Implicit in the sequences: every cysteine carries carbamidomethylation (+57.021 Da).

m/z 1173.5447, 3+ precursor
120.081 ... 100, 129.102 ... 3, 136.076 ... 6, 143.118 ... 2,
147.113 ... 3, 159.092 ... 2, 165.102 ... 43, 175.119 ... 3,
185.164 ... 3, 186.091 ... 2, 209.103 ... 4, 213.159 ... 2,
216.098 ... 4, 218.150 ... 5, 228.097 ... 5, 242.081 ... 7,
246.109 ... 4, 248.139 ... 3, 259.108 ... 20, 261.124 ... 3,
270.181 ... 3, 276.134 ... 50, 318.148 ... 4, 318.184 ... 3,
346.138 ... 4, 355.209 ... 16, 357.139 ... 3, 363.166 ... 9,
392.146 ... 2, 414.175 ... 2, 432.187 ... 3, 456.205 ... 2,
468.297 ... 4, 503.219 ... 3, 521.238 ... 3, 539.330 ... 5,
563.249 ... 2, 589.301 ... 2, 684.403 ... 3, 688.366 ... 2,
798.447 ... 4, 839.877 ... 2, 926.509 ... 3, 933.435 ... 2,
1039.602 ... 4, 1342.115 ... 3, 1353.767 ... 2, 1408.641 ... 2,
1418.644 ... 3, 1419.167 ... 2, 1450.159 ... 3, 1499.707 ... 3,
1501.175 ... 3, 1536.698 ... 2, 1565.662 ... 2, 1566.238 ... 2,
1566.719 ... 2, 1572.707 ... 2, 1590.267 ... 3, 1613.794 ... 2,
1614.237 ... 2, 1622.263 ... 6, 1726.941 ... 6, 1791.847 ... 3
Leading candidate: FQSSAVM(ox)ALQEACESYLVGLFEDTNLCVIHA
Probability correct: 60%
Other candidates: anything else, probability 40%
Precursor neutral mass: 3517.612 Da
Interpreted peaks: [(120.081, "immonium F"), (136.076, "immonium Y"), (185.164, "internal LV-CO"), (209.103, "y2-H2O"), (213.159, "internal LV"), (216.098, "internal QS"), (228.097, "internal SSA-H2O"), (246.109, "internal SSA"), (248.139, "a2"), (259.108, "b2-NH3"), (270.181, "internal LVG"), (276.134, "b2"), (318.148, "internal AVM(ox)"), (318.184, "internal GLF"), (346.138, "b3-NH3"), (363.166, "b3"), (392.146, "internal FED"), (432.187, "b4-H2O"), (503.219, "b5-H2O"), (521.238, "b5"), (933.435, "b9-H2O"), (1450.159, "y25++"), (1499.707, "y26++"), (1622.263, "y29++")]

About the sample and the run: Taxon: Homo sapiens. Sample conditions: material: cells. Precursor fragmentation: HCD.